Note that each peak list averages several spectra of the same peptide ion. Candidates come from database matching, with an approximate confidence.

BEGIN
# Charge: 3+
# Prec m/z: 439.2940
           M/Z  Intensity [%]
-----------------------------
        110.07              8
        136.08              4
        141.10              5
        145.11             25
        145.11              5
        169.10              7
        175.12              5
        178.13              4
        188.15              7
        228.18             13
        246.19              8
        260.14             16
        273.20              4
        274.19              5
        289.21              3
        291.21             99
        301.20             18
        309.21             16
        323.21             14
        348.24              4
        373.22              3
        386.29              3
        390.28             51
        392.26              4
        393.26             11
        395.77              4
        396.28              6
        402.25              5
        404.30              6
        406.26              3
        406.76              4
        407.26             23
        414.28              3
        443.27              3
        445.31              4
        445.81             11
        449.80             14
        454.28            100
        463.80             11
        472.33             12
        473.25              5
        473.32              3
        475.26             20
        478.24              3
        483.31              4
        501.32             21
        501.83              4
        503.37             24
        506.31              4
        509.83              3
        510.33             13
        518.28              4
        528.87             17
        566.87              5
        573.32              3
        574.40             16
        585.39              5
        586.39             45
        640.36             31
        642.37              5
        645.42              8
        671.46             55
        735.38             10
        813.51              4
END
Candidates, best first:
- (+144.10)-DLK(+144.10)PAIVK(+144.10), probability 99%
Formula: C53[13C]9H110N13[15N]3O14
Bonds covered: 7 of 7
Stretches of unproven order: none
Fragment annotation:
291.21  y_1+
390.28  y_2+
503.37  y_3+
574.40  y_4+
671.46  y_5+
472.33  y_6++
528.87  y_7++
260.14  b_1+
373.22  b_2+
645.42  b_3+
323.21  b_3++
813.51  b_5+
407.26  b_5++
463.80  b_6++
273.20  y_1-H2O+
274.19  y_1-NH3+
141.10  int(PA-CO)
169.10  int(PA)
386.29  int(LK(+144.10))
145.11  whole tag

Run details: Biological source: Plasmodium falciparum. The fragmentation method was HCD.